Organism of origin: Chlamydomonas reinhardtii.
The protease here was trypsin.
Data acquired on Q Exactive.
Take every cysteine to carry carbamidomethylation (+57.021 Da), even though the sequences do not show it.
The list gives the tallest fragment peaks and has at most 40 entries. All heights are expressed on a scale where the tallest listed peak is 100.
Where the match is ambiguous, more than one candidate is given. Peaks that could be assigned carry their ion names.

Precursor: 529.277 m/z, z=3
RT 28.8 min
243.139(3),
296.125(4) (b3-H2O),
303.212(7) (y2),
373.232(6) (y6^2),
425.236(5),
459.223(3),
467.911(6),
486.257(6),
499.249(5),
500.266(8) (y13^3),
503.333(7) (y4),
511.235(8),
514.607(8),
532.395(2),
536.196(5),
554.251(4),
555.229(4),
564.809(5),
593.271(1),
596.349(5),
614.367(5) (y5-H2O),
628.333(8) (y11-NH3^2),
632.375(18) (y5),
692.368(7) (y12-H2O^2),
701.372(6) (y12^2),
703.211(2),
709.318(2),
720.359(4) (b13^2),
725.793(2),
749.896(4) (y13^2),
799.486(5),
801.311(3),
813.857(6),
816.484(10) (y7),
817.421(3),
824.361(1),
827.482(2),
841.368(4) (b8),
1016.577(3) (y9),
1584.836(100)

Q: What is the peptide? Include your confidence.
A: SPEQQAEALESLRK
Match probability: 99%